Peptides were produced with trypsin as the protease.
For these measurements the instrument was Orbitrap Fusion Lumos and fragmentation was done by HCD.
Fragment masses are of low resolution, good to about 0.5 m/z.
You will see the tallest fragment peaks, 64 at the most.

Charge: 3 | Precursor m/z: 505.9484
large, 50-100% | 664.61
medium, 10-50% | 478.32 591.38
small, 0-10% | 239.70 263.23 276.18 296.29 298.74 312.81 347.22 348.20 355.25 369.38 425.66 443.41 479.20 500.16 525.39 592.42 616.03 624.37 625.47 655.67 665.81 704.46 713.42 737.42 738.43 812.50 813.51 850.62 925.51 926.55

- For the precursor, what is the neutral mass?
  1514.823 Da; that is (m/z − 1.00728) times 3.

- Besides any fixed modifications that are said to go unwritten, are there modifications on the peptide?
  No modifications to list.

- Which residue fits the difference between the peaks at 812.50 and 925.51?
  Measured gap 113.01 versus residue mass 113.08: a match to leucine or isoleucine (L/I).

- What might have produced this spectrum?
  STPARAEVIIMATR (almost certain, 99%)

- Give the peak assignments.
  [(347.22, "y3"), (478.32, "y4"), (479.20, "y4 isotope"), (591.38, "y5"), (592.42, "y5 isotope"), (616.03, "y11(2+)"), (664.61, "y12(2+)"), (704.46, "y6"), (713.42, "b7"), (812.50, "b8"), (813.51, "b8 isotope"), (925.51, "b9"), (926.55, "b9 isotope")]

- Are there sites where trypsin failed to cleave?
  n = 1; after R5.

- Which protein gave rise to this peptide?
  Small ribosomal subunit protein uS3 (rps-3, P48152), residues 43 to 56.

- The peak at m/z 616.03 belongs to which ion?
  What appears at m/z 616.03 is y11(2+), namely the last 11 residues (ARAEVIIMATR), charge 2+.